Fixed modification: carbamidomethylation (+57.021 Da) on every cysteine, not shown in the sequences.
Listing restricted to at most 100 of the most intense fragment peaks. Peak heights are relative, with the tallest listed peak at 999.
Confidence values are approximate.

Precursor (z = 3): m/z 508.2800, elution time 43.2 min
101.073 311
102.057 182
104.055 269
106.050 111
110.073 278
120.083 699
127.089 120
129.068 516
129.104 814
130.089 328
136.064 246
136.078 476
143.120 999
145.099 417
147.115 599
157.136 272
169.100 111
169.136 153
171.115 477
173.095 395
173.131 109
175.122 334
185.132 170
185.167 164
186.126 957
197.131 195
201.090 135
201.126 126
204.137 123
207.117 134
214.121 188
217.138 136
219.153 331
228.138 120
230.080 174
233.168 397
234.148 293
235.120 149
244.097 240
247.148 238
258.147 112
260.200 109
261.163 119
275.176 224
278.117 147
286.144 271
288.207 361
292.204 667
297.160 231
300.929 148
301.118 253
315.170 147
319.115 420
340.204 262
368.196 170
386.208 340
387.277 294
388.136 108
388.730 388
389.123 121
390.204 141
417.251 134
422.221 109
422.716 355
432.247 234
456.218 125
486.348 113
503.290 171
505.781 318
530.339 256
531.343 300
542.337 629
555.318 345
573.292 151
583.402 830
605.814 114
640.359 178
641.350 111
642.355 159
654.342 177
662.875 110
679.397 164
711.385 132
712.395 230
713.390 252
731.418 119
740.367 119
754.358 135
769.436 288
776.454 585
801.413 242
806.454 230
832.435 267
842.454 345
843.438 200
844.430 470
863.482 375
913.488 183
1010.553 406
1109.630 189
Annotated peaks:
147.12 → y1
260.20 → y2
542.34 → y5
679.40 → y6
340.20 → y6 2+
776.45 → y7
388.73 → y7 2+
863.48 → y8
432.25 → y8 2+
1010.55 → y9
505.78 → y9 2+
1109.63 → y10
555.32 → y10 2+
129.07 → b2
244.10 → b3
301.12 → b4
844.43 → b9
129.10 → y1-H2O
130.09 → y1-NH3
101.07 → a2
230.08 → GN[+0.9840]G internal
286.14 → N[+0.9840]GI internal
110.07 → immonium H
120.08 → immonium F
Rank 1: AGN[+0.9840]GIVFSPHPNALK, 98%
PTMs: deamidation on N3
Intensity explained: 33%
Backbone bonds with an ion: 11 of 14
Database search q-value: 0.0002
Precursor neutral mass: 1521.818 Da

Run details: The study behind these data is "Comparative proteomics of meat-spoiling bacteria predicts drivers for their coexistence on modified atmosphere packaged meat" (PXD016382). Experimental condition: material: bacterial cells; medium: meat simulation medium; time: exponential growth phase. For digestion, trypsin was used. Fragmentation was carried out by HCD, with Q Exactive HF-X as the instrument.